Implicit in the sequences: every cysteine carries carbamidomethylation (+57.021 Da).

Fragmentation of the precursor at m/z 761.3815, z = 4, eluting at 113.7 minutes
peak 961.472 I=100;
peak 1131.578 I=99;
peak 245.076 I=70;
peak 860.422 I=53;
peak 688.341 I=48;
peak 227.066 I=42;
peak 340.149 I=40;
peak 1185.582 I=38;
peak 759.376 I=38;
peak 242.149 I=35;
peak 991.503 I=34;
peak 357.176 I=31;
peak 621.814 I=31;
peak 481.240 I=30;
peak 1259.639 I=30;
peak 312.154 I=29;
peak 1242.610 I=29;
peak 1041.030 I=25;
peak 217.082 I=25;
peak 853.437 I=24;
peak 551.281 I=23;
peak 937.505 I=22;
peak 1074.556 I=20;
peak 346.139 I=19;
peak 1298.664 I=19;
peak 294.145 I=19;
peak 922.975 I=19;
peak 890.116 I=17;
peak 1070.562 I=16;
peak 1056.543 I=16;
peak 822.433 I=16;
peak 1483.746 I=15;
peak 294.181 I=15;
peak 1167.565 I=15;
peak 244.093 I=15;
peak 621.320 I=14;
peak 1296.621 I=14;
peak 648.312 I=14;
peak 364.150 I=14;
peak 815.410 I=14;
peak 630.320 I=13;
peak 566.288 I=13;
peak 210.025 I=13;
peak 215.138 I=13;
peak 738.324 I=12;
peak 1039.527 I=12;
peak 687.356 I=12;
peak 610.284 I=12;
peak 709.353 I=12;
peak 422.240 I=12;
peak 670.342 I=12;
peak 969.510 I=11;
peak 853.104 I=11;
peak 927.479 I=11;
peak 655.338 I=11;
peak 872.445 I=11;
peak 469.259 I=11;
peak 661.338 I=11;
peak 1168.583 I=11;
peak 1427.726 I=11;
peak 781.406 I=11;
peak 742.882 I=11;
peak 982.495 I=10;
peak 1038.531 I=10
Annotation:
y2 294.181
y3 422.240
y4 551.281
y5 688.341
y6 759.376
y7 860.422
y8 961.472
y8^2+ 481.240
y9 1074.556
y10 1131.578
y10^2+ 566.288
y11 1259.639
y11^2+ 630.320
y15^2+ 872.445
y16^2+ 922.975
y17^2+ 991.503
y17^3+ 661.338
y18^2+ 1041.030
y22^3+ 853.104
b2 245.076
y9-H2O 1056.543
y11-NH3 1242.610
y11-H2O^2+ 621.320
y11-NH3^2+ 621.814
y13-H2O 1483.746
y17-H2O^2+ 982.495
b2-H2O 227.066
b3-H2O 340.149
a2 217.082
internal-TI 215.138
internal-LQ 242.149
internal-QD 244.093
internal-DTF-H2O 346.139
internal-DLQ 357.176
internal-DTF 364.150
y22^3+ isotope 853.437
Likeliest peptide: EDLQDTFIVHTIEEIQGLTTAHEQFK (99%)
Monoisotopic mass: 3041.4982 Da
Cleavages seen: 16 of 25
From protein: Alpha-actinin-1 (ACTN1, P12814)
Protein positions: 530-555
Species: Homo sapiens
Order not shown by the fragments: E1-D2, L3-Q4, D5-I8, I12-I15, F25-K26

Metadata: Species: Homo sapiens. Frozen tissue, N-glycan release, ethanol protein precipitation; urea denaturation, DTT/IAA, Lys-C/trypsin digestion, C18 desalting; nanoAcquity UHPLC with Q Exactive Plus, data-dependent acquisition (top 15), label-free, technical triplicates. Experimental condition: material: lung tissue; clinical group: adjacent non-malignant lung tissue; method: nanoLC-MS/MS, Q Exactive Plus, data-dependent, label-free. Fragmentation | HCD.